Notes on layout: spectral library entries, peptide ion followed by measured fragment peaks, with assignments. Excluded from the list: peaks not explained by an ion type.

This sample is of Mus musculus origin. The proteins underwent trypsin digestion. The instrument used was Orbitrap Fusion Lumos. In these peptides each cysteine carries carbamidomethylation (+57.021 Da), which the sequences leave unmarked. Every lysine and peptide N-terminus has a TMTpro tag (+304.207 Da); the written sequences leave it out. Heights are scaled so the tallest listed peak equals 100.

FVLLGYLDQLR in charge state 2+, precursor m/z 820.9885
#1 1640.966 80% = precursor
#2 1189.691 31% = y10
#3 1090.622 28% = y9
#4 977.540 24% = y8
#5 864.456 25% = y7
#6 834.540 30% = b5
#7 777.518 20% = b4
#8 664.434 31% = b3
#9 551.351 37% = b2
#10 452.282 49% = b1
#11 424.287 21% = a1
#12 416.261 100% = y3
#13 399.234 10% = y3-NH3
#14 305.214 60% = intact tag
#15 288.203 11% = y2
#16 175.119 65% = y1
#17 158.092 13% = y1-NH3
#18 136.075 62% = imm(Y)
#19 120.080 70% = imm(F)
Posterior probability: 99%

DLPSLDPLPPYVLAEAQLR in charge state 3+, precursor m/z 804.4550
#1 1466.833 5% = y13
#2 1369.781 2% = y12
#3 1256.698 100% = y11
#4 1239.673 5% = y11-NH3
#5 1159.645 40% = y10
#6 1155.655 7% = b8
#7 1127.662 4% = a8
#8 1062.592 19% = y9
#9 1042.572 4% = b7
#10 945.520 51% = b6
#11 927.509 5% = b6-H2O
#12 899.529 21% = y8
#13 830.493 8% = b5
#14 812.482 3% = b5-H2O
#15 802.498 3% = a5
#16 800.462 29% = y7
#17 717.409 19% = b4
#18 699.399 8% = b4-H2O
#19 689.413 2% = a4
#20 687.378 18% = y6
#21 641.366 2% = internal PPYVLA
#22 630.377 2% = b3
#23 616.341 7% = y5
#24 570.328 4% = internal PPYVL
#25 533.325 33% = b2
#26 505.330 4% = a2
#27 487.298 10% = y4
#28 473.275 2% = internal PYVL
#29 457.244 8% = internal PPYV
#30 420.241 27% = b1
#31 413.203 8% = internal PSLD
#32 360.191 8% = internal PYV
#33 358.176 7% = internal PPY
#34 305.214 5% = intact tag
#35 271.176 2% = y2-NH3
#36 261.123 13% = internal PY
#37 233.128 10% = internal PY-CO
#38 213.087 2% = internal DP
#39 195.112 2% = internal PP
#40 185.092 3% = internal PS
#41 175.119 6% = y1
#42 167.081 2% = internal PS-H2O
#43 136.075 8% = imm(Y)
Posterior probability: 99%

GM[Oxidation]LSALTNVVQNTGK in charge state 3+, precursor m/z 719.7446
#1 1207.665 16% = b9
#2 1143.668 10% = b9-CH4SO
#3 1108.595 14% = b8
#4 1044.598 8% = b8-CH4SO
#5 994.554 7% = b7
#6 976.543 19% = b7-H2O
#7 950.556 8% = y6
#8 893.505 19% = b6
#9 851.492 10% = y5
#10 834.464 16% = y5-NH3
#11 780.423 69% = b5
#12 762.413 34% = b5-H2O
#13 723.431 25% = y4
#14 716.425 12% = b5-CH4SO
#15 709.386 39% = b4
#16 691.376 46% = b4-H2O
#17 645.388 8% = b4-CH4SO
#18 622.355 13% = b3
#19 609.388 17% = y3
#20 509.270 18% = b2
#21 508.341 32% = y2
#22 451.319 100% = y1
#23 305.214 55% = intact tag
Posterior probability: 99%

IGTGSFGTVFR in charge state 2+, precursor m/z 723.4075
#1 1028.515 77% = y10
#2 1025.556 22% = b8
#3 971.490 14% = y9
#4 924.505 21% = b7
#5 870.446 28% = y8
#6 853.420 14% = y8-NH3
#7 796.397 30% = y7-NH3
#8 720.422 26% = b5
#9 702.409 14% = b5-H2O
#10 633.389 18% = b4
#11 548.370 17% = a3
#12 475.321 16% = b2
#13 418.298 68% = b1
#14 390.303 41% = a1
#15 322.187 18% = y2
#16 306.144 17% = internal FGT
#17 305.214 82% = intact tag
#18 305.160 37% = y2-NH3
#19 175.119 100% = y1
#20 158.092 30% = y1-NH3
#21 120.080 72% = imm(F)
Posterior probability: 99%